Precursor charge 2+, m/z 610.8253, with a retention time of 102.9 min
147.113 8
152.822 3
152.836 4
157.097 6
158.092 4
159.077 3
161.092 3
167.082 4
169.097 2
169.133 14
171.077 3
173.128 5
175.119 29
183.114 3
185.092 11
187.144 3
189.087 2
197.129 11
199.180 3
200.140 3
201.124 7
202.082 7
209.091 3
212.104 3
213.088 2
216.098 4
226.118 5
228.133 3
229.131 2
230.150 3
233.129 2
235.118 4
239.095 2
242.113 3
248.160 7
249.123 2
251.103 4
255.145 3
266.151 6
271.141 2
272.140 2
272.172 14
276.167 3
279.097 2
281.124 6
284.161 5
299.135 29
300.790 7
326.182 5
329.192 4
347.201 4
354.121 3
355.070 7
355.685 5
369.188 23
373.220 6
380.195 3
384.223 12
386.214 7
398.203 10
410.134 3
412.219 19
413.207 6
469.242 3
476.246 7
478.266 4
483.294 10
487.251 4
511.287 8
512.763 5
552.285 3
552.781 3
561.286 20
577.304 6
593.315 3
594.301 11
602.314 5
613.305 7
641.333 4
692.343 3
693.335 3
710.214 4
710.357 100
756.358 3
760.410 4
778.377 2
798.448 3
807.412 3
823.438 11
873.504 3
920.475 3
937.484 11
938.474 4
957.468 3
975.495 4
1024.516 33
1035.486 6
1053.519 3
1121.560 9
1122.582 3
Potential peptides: {"VPSNLPHEATR": "confident, 99%"}
Modified residues: none | Monoisotopic mass: 1219.6309 Da | Explained intensity: 62% | Bonds covered: 10 of 10 | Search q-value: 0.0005 | Taxon: Rattus norvegicus | Neutral mass: 1219.636 Da | Peptide ends: one end was not made by the enzyme | Order not shown by the fragments: none
Fragment annotation: y1 (175.119) | y2 (276.167) | y3 (347.201) | y4 (476.246) | y5 (613.305) | y6 (710.357) | y6++ (355.685) | y7 (823.438) | y7++ (412.219) | y8 (937.484) | y8++ (469.242) | y9 (1024.516) | y9++ (512.763) | y10 (1121.560) | y10++ (561.286) | b2 (197.129) | b3 (284.161) | b4 (398.203) | b5 (511.287) | y1-NH3 (158.092) | y3-H2O (329.192) | y6-H2O (692.343) | y6-NH3 (693.335) | y8-NH3 (920.475) | y10-H2O++ (552.285) | y10-NH3++ (552.781) | b3-H2O (266.151) | b4-H2O (380.195) | a2 (169.133) | a5 (483.294) | precursor-NH3++ (602.314) | int PS-CO (157.097) | int PS-H2O (167.082) | int PS (185.092) | int NL-CO (200.140) | int SN (202.082) | int NL (228.133) | int PH (235.118) | int PSN-H2O (281.124) | int PSN (299.135)

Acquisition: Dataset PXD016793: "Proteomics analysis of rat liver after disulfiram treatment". The specimen is from Rattus norvegicus. Sample details: strain: Sprague-Dawley; material: liver; treatment: disulfiram; dose: 100 mg/kg body weight; medium: standard diet; time: 12 weeks. The enzyme used for digestion was trypsin. These are HCD spectra acquired on Q Exactive.